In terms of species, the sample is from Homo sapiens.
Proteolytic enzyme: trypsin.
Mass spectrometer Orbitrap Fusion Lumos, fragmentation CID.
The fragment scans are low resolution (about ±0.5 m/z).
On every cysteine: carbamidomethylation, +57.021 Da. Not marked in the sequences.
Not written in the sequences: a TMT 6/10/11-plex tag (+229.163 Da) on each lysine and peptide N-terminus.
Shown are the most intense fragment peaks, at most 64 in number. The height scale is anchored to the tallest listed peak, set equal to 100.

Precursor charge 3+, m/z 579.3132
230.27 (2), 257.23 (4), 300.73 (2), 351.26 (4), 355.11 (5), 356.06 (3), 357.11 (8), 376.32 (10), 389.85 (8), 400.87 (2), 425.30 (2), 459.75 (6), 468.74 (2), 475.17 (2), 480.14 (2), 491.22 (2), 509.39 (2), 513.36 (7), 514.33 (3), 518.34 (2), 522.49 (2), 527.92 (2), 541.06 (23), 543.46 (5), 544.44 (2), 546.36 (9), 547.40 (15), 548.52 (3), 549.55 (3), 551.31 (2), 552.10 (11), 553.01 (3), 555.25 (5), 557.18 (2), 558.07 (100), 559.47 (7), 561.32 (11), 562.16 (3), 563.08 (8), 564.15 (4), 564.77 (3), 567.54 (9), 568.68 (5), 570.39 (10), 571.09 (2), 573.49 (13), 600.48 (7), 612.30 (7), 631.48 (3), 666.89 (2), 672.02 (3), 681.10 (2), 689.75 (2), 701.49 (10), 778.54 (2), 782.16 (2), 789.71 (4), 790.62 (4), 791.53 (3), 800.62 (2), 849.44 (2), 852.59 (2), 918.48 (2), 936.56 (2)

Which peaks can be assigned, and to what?
y(1) at 376.32, y(2) at 513.36, y(2)^2 at 257.23, y(3) at 600.48, y(4) at 701.49, y(4)^2 at 351.26, b(2) at 518.34, b(3) at 631.48, b(4) at 778.54, b(4)^2 at 389.85, b(5) at 849.44, b(5)^2 at 425.30, b(6)^2 at 468.74, b(9)^2 at 612.30, b(6)-18^2 at 459.75, p-18^3 at 573.49, y(2) isotope at 514.33

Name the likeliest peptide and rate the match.
CQLM(ox)ASVTSHK [99%]

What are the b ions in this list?
b2, b3, b4, b5, b6 and b9.